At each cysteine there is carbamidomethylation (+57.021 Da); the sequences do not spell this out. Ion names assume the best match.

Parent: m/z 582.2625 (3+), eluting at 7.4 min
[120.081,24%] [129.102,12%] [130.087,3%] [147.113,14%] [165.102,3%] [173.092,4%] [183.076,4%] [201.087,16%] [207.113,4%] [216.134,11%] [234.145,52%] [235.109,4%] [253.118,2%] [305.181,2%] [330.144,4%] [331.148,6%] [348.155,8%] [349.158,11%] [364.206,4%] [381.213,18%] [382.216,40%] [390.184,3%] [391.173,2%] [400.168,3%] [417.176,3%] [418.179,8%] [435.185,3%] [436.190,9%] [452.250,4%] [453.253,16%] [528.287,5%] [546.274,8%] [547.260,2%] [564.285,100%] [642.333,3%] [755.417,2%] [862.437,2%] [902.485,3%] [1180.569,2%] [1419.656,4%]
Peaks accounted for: y1 +K 147.113, y3 +SA 305.181, y8 862.437, y11 +NGF 1180.569, y1-H2O 129.102, y1-NH3 130.087, y13-H2O 1419.656, immonium F 120.081
Likeliest peptide: FCQENGFSSHFVSAK (90%)
Mods: only the fixed ones
Calculated monoisotopic mass: 1743.7675 Da
Error: -1.1 ppm
Intensity explained: 15%
Backbone bonds with an ion: 4 of 14
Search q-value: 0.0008
Residues the ladder does not order: F1-E4, N5-F7, S8-V12, S13-A14

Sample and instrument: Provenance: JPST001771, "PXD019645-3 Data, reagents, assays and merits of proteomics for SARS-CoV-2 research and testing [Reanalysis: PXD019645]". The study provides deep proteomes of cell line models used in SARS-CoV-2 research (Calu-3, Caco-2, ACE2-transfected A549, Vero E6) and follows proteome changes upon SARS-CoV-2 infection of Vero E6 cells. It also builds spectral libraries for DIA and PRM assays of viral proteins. Recorded for this sample: material: cells. Proteins were proteolysed with trypsin. Spectrometer: Orbitrap Fusion Lumos.